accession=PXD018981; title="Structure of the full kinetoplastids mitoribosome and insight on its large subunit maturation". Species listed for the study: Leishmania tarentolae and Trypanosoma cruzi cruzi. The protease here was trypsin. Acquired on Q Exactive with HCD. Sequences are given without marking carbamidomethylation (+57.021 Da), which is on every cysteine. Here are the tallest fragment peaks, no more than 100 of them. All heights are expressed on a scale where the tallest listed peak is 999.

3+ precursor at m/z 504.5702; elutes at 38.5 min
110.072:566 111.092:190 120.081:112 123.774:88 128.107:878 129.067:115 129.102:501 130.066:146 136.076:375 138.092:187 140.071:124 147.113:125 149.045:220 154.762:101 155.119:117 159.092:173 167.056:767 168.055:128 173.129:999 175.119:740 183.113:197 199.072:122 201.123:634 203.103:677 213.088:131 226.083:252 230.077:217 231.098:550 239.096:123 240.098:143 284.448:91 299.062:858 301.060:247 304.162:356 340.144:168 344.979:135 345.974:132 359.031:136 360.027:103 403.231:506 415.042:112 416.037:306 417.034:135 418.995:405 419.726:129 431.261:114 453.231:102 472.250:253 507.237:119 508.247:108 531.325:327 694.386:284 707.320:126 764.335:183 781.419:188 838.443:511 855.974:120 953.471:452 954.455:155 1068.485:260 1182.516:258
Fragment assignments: 175.12 (y1+ +R), 304.16 (y2+ +E), 403.23 (y3+ +V), 531.33 (y4+ +K), 694.39 (y5+ +Y), 781.42 (y6+ +S), 838.44 (y7+ +G), 419.73 (y7++), 953.47 (y8+ +D), 1068.49 (y9+ +D), 201.12 (b2+ +VT), 183.11 (b2-H2O+), 173.13 (a2+), 136.08 (imm Y)
What it could be:
1. VTENDDGSYKVER (confident)
Modified residues: none; Calculated mass: 1510.6900 Da; Explained intensity: 35%; Cleavages seen: 10 of 12